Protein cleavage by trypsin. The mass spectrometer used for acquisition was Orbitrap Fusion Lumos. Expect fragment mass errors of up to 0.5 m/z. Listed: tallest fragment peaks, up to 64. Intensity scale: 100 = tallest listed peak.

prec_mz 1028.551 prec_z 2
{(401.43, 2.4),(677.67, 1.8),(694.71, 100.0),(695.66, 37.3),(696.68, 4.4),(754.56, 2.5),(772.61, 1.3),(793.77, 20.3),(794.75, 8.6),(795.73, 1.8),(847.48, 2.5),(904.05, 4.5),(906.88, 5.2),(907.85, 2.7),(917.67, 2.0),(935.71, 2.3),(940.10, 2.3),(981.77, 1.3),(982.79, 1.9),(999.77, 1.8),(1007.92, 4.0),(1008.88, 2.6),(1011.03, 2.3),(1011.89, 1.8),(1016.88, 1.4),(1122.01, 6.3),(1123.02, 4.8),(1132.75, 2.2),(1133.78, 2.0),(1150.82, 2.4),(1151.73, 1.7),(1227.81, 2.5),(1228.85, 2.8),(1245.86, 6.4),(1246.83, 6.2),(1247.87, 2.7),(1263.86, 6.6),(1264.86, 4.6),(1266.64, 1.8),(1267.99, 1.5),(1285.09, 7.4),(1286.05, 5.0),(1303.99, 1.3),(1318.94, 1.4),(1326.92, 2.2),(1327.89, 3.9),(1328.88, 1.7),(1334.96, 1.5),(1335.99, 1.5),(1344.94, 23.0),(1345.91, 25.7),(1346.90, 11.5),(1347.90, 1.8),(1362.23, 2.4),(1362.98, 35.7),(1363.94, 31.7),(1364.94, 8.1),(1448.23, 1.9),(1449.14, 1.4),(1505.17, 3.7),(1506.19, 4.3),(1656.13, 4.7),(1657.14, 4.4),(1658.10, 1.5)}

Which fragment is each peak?
- y3 +ILR, 401.43
- y6 +PPV, 694.71
- y7 +V, 793.77
- y8 +I, 906.88
- y9 +T, 1007.92
- y10 +N, 1122.01
- y11 +Y, 1285.09
- y13 +GY, 1505.17
- b7, 772.61
- b8 +Y, 935.71
- b10 +NT, 1150.82
- b11 +I, 1263.86
- b12 +V, 1362.98
- b15 +PPV, 1656.13
- b7-H2O, 754.56
- b8-H2O, 917.67
- b10-H2O, 1132.75
- b11-H2O, 1245.86
- b12-H2O, 1344.94
- b12-NH3, 1345.91
- y6 M+1, 695.66
- y7 M+1, 794.75
- y8 M+1, 907.85
- y9 M+1, 1008.88
- y10 M+1, 1123.02
- b10 M+1, 1151.73
- b11 M+1, 1264.86
- y11 M+1, 1286.05
- b12-NH3 M+1, 1346.90
- b12 M+1, 1363.94
- b15 M+1, 1657.14

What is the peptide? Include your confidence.
1) SYIGMGYYNTIVPPVILR [99%]

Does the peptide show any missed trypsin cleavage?
There are none.

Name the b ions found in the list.
b7, b8, b10, b11, b12 and b15.

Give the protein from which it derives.
Glycine cleavage system P protein (SELMODRAFT_153563, D8S913), residues 58 to 75 (not unique: other genes encoding it, 1).

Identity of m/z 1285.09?
m/z 1285.09 is due to y11, that is, the last 11 residues (YNTIVPPVILR), charge 1+.